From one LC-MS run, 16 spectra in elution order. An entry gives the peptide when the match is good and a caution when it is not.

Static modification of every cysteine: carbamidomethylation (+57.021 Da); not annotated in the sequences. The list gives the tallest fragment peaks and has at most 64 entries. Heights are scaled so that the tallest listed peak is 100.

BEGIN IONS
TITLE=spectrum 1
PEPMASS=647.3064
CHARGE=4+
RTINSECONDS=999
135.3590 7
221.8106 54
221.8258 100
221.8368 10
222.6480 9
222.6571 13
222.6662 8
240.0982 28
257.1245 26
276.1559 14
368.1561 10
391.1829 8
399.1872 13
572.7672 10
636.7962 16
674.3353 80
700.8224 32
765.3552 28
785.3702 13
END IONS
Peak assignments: none made
Top hit: unknown
Neutral mass: 2585.196 Da

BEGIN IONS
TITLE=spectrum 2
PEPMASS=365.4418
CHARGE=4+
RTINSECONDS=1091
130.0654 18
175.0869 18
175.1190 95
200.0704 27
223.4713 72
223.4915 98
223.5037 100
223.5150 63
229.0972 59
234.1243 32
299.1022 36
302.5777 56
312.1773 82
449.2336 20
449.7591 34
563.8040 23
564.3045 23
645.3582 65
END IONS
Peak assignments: {"175.12": "y_1+", "312.18": "y_2+", "449.23": "y_3+", "645.36": "y_5+", "449.76": "y_7++", "563.80": "y_9++", "234.12": "a_2+", "564.30": "y_9++ isotope"}
Top hit: NFANNPRPVHHR
Confidence: 0.98
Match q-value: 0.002; From protein: Methenyltetrahydrofolate synthetase domain-containing protein (KK1_032470, A0A151RTX5); Residues: 84-95; Neutral mass: 1457.738 Da

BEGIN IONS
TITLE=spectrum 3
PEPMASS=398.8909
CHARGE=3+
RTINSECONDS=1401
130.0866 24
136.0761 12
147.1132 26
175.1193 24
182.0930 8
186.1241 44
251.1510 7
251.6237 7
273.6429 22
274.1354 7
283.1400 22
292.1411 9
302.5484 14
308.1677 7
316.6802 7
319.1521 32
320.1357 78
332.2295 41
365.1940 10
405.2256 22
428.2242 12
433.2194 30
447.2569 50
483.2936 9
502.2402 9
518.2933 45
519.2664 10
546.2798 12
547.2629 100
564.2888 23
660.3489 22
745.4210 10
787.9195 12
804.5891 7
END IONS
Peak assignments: {"147.11": "y_1+", "332.23": "y_3+", "447.26": "y_4+", "518.29": "y_5+", "745.42": "y_7+", "564.29": "b_5+", "130.09": "y_1-NH3+", "182.09": "b_2-H2O+", "319.15": "b_3-H2O+", "320.14": "b_3-NH3+", "433.22": "b_4-NH3+", "546.28": "b_5-H2O+", "547.26": "b_5-NH3+", "273.64": "b_5-H2O++", "274.14": "b_5-NH3++", "660.35": "b_6-NH3+", "186.12": "int(GK)", "251.15": "int(HI)", "365.19": "int(HIN)"}
Top hit: QAHINIADGKK
Confidence: 0.98
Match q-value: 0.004; From protein: Stomatin-like protein 2 (KK1_008525, A0A151TQU2); Residues: 237-247; Neutral mass: 1193.651 Da

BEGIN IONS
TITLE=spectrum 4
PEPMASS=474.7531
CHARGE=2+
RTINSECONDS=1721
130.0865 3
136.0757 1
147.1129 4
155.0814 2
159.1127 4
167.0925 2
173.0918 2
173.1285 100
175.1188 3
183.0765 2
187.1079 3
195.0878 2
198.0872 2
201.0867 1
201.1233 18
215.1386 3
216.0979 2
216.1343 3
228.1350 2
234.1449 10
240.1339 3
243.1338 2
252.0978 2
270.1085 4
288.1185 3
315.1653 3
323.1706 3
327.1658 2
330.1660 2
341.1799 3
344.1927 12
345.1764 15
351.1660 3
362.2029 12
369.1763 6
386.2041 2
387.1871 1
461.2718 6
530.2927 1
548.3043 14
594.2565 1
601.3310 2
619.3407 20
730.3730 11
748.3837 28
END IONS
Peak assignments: {"147.11": "y_1+", "234.14": "y_2+", "362.20": "y_3+", "619.34": "y_6+", "748.38": "y_7+", "201.12": "b_2+", "330.17": "b_3+", "130.09": "y_1-NH3+", "216.13": "y_2-H2O+", "344.19": "y_3-H2O+", "345.18": "y_3-NH3+", "601.33": "y_6-H2O+", "730.37": "y_7-H2O+", "173.13": "a_2+", "198.09": "int(QS-H2O)", "216.10": "int(QS)", "386.20": "int(SIGQ)", "387.19": "int(ESIG)"}
Top hit: LSESIGQSK
Confidence: 0.70
Could also be: something else - 0.30
Neutral mass: 947.492 Da

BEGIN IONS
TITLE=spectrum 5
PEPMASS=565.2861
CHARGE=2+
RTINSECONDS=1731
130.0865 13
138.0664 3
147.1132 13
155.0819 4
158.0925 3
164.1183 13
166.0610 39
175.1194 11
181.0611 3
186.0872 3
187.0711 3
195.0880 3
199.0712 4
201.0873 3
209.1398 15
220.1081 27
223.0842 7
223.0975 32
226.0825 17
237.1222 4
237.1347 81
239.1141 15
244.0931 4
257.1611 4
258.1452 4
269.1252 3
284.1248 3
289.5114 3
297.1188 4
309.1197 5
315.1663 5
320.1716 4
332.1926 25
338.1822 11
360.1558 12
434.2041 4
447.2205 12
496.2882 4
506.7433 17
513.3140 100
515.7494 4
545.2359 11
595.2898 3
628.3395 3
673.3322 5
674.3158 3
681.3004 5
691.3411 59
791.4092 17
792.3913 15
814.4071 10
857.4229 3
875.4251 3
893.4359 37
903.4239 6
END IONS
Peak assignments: none made
Top hit: no confident match
Neutral mass: 1128.558 Da

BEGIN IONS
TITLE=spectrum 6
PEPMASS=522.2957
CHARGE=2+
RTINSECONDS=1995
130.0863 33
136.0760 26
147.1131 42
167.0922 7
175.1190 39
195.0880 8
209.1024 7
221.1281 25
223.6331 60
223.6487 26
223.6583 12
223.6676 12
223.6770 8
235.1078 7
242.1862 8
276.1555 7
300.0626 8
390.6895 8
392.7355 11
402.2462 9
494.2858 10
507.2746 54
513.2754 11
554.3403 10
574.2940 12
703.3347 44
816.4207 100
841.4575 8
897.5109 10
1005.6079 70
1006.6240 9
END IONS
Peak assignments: {"175.12": "y_1+", "402.25": "y_3+", "574.29": "y_5+", "703.33": "y_6+", "816.42": "y_7+"}
Top hit: VKLEGDINR
Confidence: 0.95
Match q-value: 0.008; Neutral mass: 1042.577 Da

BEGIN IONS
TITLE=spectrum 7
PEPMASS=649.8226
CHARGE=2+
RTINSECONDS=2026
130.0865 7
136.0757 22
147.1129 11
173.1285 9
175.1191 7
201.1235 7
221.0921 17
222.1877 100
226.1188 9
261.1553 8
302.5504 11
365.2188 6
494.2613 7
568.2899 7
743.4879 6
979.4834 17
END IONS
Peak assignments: {"147.11": "y_1+", "365.22": "y_3+", "494.26": "y_4+", "979.48": "y_8+", "568.29": "y_10++", "221.09": "b_2+", "130.09": "y_1-NH3+", "136.08": "Imm-Y"}
Top hit: YGVNKQDEAFK
Confidence: 0.98
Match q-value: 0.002; From protein: Protein TIC110, chloroplastic (KK1_005562, A0A151U0Y1); Residues: 157-167; Neutral mass: 1297.631 Da

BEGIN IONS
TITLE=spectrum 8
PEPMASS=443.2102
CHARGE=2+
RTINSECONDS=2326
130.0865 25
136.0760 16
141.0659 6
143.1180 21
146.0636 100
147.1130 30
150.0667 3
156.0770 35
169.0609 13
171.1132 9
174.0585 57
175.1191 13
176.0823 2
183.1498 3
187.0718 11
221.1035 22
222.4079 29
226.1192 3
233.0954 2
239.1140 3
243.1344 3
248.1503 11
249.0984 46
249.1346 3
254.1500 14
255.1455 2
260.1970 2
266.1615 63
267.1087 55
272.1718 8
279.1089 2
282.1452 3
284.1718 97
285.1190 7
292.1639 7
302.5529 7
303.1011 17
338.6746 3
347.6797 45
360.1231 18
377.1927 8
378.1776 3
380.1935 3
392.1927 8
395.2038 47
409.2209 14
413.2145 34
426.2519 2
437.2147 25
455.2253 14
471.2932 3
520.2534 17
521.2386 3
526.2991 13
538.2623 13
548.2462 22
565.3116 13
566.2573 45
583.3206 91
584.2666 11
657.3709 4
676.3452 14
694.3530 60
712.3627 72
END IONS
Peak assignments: none made
Top hit: no reliable match
Neutral mass: 884.406 Da

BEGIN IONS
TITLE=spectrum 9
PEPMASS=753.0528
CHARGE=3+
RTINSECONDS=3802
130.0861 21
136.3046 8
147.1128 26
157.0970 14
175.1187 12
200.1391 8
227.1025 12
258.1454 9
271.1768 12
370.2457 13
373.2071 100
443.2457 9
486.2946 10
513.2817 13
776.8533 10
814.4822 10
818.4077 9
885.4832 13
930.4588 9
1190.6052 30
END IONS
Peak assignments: none made
Top hit: no peptide assigned
Neutral mass: 2256.137 Da

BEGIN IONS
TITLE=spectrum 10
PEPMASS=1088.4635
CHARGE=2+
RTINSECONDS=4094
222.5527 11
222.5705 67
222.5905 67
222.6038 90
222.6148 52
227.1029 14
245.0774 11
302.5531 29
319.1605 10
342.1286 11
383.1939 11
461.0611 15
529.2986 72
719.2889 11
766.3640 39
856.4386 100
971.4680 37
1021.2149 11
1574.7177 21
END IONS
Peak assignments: {"319.16": "y_3+", "529.30": "y_5+", "856.44": "y_8+", "971.47": "y_9+", "1574.72": "y_14+", "342.13": "int(PED)", "383.19": "int(PLGD)", "719.29": "int(PEDYVD)"}
Top hit: GGEDENPEDYVDPETPLGDK
Confidence: 0.90
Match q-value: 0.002; From protein: valine--tRNA ligase (KK1_020304, A0A151U9X6); Residues: 65-84; Neutral mass: 2174.912 Da

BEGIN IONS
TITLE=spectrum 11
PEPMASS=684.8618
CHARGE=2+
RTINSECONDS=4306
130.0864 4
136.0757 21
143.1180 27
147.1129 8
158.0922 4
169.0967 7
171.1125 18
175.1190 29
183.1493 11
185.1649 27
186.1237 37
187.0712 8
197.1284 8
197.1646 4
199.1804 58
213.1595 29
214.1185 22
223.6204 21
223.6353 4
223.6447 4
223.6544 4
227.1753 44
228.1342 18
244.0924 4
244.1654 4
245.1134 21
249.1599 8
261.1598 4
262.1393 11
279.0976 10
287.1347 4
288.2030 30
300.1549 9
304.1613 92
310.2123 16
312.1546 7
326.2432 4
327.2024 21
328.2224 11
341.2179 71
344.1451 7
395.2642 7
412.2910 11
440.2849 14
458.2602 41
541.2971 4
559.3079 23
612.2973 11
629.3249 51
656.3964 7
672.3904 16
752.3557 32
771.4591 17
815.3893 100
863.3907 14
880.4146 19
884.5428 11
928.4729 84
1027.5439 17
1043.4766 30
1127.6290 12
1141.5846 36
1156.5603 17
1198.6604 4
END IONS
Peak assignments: {"175.12": "y_1+", "288.20": "y_2+", "752.36": "y_6+", "880.41": "y_7+", "1043.48": "y_8+", "1156.56": "y_9+", "213.16": "b_2+", "326.24": "b_3+", "158.09": "y_1-NH3+", "863.39": "y_7-NH3+", "185.16": "a_2+", "136.08": "Imm-Y"}
Top hit: VLLYQGEYDLR
Confidence: 0.95
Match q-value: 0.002; Neutral mass: 1367.709 Da
Apparently also in the isolation window: GIAGGELVITPVDK [z=2] - y_1+ 147.11, b_2+ 171.11, y_2+ 262.14, y_4+ 458.26, y_5+ 559.31, y_6+ 672.39, y_7+ 771.46, y_8+ 884.54, y_11+ 1127.63, y_12+ 1198.66

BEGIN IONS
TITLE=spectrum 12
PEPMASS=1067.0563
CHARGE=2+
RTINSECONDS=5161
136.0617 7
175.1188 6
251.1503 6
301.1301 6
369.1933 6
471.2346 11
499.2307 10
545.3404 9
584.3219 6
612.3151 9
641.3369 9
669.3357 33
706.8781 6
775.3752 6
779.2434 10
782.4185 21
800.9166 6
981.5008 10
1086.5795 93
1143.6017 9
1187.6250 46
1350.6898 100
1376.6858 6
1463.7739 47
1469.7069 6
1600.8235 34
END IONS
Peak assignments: none made
Top hit: no peptide assigned
Neutral mass: 2132.098 Da

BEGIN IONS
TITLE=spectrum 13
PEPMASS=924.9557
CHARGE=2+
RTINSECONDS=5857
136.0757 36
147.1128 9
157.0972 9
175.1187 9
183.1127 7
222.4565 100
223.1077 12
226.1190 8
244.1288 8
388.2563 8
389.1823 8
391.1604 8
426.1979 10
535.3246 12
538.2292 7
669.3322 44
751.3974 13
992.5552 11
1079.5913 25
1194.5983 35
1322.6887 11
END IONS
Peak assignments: {"147.11": "y_1+", "388.26": "y_3+", "535.32": "y_4+", "751.40": "y_6+", "1194.60": "y_11+", "157.10": "b_2+", "244.13": "b_3+", "226.12": "b_3-H2O+", "389.18": "b_4-H2O+", "391.16": "int(FGAD)", "136.08": "Imm-Y"}
Top hit: GVSYTFGADTVSEFLQK
Confidence: 0.90
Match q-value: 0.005; From protein: Serine/threonine-protein phosphatase (KK1_007217, A0A151U5F9); Residues: 218-234; Neutral mass: 1847.897 Da

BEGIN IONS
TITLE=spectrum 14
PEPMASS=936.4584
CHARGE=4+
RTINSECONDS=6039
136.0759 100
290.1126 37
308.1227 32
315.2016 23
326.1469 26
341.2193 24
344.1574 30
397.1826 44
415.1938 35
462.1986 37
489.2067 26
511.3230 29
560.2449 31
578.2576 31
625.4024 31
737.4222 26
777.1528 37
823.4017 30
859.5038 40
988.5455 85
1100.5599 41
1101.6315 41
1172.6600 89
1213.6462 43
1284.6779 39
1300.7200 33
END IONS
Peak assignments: none made
Top hit: unassigned
Neutral mass: 3741.804 Da

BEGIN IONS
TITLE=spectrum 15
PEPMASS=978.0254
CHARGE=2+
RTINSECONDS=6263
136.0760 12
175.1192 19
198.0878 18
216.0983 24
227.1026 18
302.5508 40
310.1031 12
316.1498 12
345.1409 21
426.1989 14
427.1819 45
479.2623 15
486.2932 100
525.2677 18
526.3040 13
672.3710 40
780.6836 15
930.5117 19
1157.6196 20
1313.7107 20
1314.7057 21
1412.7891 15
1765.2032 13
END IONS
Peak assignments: {"486.29": "y_4+", "672.37": "y_5+", "1157.62": "y_10+", "1313.71": "y_12+", "1412.79": "y_13+", "216.10": "b_2+", "345.14": "b_3+", "198.09": "b_2-H2O+", "426.20": "b_4-H2O+", "427.18": "b_4-NH3+", "525.27": "b_5-H2O+", "227.10": "int(PE)", "316.15": "int(SEV)", "1314.71": "y_12+ isotope"}
Top hit: QSEVVVGVLDTGVWPELK
Confidence: 0.90
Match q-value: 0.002; From protein: Subtilisin-like protease (KK1_009636, A0A151TTL4); Residues: 132-149; Neutral mass: 1954.036 Da

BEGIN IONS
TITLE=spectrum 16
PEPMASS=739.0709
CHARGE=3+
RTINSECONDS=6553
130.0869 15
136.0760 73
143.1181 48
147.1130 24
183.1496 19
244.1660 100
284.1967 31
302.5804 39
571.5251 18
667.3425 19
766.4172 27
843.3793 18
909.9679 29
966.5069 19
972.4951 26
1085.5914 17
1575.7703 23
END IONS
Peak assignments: {"147.11": "y_1+", "244.17": "y_2+", "667.34": "y_5+", "766.42": "y_6+", "909.97": "y_15++", "966.51": "y_16++", "284.20": "b_3+", "130.09": "y_1-NH3+", "143.12": "a_2+"}
Top hit: GLLLSCIRDPNPIVFFEPK
Confidence: 0.90
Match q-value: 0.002; From protein: 3-methyl-2-oxobutanoate dehydrogenase (2-methylpropanoyl-transferring) (KK1_020938, A0A151UBI7); Residues: 196-214; Neutral mass: 2214.191 Da

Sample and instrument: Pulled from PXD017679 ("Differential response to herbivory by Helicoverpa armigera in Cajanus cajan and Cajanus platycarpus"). The biological material was derived from Cajanus cajan. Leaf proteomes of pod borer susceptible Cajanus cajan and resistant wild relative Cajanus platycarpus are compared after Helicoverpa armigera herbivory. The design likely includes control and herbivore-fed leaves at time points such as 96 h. The sample: material: leaf. Cleavage enzyme: trypsin. The instrument in this experiment was Q Exactive HF.